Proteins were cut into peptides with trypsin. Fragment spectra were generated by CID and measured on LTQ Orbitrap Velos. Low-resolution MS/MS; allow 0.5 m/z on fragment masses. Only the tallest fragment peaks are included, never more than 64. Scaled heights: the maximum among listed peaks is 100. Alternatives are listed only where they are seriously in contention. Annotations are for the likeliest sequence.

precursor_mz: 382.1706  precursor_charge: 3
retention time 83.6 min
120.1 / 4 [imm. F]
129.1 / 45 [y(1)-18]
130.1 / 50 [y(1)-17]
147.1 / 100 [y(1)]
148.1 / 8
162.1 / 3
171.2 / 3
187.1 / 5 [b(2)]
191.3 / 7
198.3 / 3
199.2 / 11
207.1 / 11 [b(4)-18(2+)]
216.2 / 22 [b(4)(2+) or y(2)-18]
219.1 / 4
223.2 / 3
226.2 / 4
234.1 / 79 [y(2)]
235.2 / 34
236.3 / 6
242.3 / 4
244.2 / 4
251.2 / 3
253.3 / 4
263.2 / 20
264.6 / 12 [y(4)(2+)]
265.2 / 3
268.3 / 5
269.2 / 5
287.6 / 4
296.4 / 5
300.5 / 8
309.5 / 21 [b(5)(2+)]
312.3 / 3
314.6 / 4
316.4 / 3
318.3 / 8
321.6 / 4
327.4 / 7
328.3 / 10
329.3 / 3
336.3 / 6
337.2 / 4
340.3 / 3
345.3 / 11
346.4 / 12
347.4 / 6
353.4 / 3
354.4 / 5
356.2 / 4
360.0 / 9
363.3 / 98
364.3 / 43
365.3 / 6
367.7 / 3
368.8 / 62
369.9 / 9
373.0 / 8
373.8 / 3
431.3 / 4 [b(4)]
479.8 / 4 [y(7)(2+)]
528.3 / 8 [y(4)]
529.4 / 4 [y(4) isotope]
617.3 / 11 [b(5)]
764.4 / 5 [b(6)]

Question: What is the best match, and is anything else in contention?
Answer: DAEDWFFSK - 0.99

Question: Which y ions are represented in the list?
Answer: y1, y2, y4 and y7.

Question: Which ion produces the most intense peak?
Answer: That's y(1) at m/z 147.1, in other words the last residue (K), charge 1+.

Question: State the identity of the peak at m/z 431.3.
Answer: m/z 431.3 = b(4); the first 4 residues (DAED), charge 1+.

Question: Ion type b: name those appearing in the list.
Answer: b2, b4, b5 and b6.